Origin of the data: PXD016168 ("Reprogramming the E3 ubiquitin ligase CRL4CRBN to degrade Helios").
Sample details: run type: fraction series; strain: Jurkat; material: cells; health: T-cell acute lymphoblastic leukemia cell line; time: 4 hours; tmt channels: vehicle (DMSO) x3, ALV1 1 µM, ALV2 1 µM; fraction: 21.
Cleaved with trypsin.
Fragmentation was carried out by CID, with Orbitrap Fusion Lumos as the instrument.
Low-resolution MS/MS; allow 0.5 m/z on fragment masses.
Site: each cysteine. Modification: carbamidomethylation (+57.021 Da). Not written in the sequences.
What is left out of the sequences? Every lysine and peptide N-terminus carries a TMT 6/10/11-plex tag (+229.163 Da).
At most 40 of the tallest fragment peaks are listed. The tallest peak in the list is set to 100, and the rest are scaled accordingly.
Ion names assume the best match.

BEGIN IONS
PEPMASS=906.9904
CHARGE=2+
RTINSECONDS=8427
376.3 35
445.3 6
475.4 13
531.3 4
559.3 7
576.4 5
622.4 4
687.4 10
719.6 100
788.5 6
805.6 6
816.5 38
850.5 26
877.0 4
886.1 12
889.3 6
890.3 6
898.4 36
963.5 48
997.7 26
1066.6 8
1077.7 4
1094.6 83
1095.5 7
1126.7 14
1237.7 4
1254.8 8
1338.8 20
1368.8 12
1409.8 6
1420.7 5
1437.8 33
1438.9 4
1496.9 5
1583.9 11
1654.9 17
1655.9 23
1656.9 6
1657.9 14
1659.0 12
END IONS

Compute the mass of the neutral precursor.
Taking the proton mass 1.00728 off the m/z and then multiplying by 2 gives 1811.966 Da.

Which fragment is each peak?
376.3 y1+
475.4 y2+
622.4 y3+
719.6 y4+
850.5 y5+
997.7 y6+
1126.7 y7+
1254.8 y8+
1368.8 y9+
1496.9 y10+
445.3 b2+
559.3 b3+
687.4 b4+
816.5 b5+
963.5 b6+
1094.6 b7+
1338.8 b9+
1437.8 b10+
1237.7 y8-NH3+
1077.7 b7-NH3+
1420.7 b10-NH3+
531.3 a3+
788.5 a5+
1066.6 a7+
1409.8 a10+
898.4 precursor-H2O++
1095.5 b7+ iso1
1438.9 b10+ iso1

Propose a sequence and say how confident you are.
SQNQEFMPFVK
Confidence: secure, 99%

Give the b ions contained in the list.
b2, b3, b4, b5, b6, b7, b9 and b10.

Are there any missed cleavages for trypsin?
Zero missed sites.

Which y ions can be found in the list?
y1, y2, y3, y4, y5, y6, y7, y8, y9 and y10.